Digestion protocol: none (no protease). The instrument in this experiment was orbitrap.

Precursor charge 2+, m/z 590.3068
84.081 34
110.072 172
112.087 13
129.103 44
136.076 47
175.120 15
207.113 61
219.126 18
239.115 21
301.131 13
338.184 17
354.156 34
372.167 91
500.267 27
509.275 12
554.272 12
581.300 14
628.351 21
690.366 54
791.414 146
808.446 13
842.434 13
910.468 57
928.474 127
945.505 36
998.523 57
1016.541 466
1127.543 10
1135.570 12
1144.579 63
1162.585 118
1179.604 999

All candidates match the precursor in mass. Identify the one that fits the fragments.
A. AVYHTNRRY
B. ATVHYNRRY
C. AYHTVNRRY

Result: C, AYHTVNRRY. Matches among the b and y ions: 3 for A, 3 for B and 6 for C.

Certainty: confident, 99%
Peaks accounted for: 110.07 = Imm-H | 112.09 = Imm-R-NH3 | 136.08 = Imm-Y | 207.11 = a2+ | 338.18 = y2+ | 354.16 = b3-H2O+ | 372.17 = b3+ | 554.27 = b5-H2O+ | 581.30 = precursor-H2O++ | 690.37 = y5-NH3+ | 791.41 = y6-NH3+ | 808.45 = y6+ | 842.43 = b7+ | 928.47 = y7-NH3+ | 945.51 = y7+ | 998.52 = b8+ | 1179.60 = precursor+